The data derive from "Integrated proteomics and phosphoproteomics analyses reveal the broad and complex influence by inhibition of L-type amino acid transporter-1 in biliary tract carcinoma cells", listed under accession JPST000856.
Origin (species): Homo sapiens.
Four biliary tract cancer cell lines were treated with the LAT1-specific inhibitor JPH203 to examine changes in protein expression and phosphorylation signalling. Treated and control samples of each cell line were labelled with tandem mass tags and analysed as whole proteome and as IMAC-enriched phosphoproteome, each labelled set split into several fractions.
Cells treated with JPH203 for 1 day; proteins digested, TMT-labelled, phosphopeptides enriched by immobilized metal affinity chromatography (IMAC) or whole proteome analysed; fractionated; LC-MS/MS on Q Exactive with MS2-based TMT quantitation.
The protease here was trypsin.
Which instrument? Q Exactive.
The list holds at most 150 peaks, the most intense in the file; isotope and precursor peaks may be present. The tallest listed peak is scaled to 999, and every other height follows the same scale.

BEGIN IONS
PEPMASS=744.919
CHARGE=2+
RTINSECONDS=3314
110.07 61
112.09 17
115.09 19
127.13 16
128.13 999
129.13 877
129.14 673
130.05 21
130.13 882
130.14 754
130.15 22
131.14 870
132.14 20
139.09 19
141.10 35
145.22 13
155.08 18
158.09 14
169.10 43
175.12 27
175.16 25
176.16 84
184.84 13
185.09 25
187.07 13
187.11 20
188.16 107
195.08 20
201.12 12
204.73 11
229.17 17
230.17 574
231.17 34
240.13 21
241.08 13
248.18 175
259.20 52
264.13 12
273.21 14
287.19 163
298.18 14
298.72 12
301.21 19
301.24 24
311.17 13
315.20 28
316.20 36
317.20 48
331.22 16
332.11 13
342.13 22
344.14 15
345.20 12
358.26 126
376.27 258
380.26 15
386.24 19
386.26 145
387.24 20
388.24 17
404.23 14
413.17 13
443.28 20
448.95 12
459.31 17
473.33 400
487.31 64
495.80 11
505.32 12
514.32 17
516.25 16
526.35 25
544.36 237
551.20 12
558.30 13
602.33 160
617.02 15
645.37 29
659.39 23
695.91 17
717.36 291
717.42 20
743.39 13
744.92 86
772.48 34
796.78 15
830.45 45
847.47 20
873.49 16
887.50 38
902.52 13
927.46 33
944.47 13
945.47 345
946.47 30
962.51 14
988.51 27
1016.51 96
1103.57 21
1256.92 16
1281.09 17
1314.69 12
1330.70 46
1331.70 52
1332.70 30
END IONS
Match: [TMT6plex]-GVTDDLDAPK[TMT6plex]
Probability correct: 99%
Alternative assignments: nothing close
PTMs: a TMT 6/10/11-plex tag on the N-terminus and a TMT 6/10/11-plex tag on K10 | Intensity explained: 84% | Backbone bonds with an ion: 9 of 9 | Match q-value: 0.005 | Protein: ATP-dependent RNA helicase DDX50 (DDX50, Q9BQ39) | Organism: Homo sapiens | Measured neutral mass: 1487.823 Da | Termini: one end was not made by the enzyme
Interpreted peaks: 127.13 -> reporter ion, 128.13 -> reporter ion, 129.13 -> reporter ion, 129.14 -> reporter ion, 130.13 -> reporter ion, 130.14 -> reporter ion, 130.15 -> reporter ion, 131.14 -> reporter ion, 132.14 -> reporter ion isotope, 141.10 -> int(AP-CO), 169.10 -> int(AP), 187.07 -> int(DA), 201.12 -> int(VT), 230.17 -> tag ion, 231.17 -> tag ion isotope, 259.20 -> a1, 287.19 -> b1, 332.11 -> int(TDD), 344.14 -> int(DDL), 358.26 -> a2, 376.27 -> y1, 386.26 -> b2, 459.31 -> a3, 473.33 -> y2, 487.31 -> b3, 526.35 -> y3-H2O, 544.36 -> y3, 602.33 -> b4, 659.39 -> y4, 717.36 -> b5, 744.92 -> precursor 2+, 772.48 -> y5, 830.45 -> b6, 887.50 -> y6, 927.46 -> b7-H2O, 945.47 -> b7, 946.47 -> b7 isotope, 988.51 -> a8, 1016.51 -> b8, 1103.57 -> y8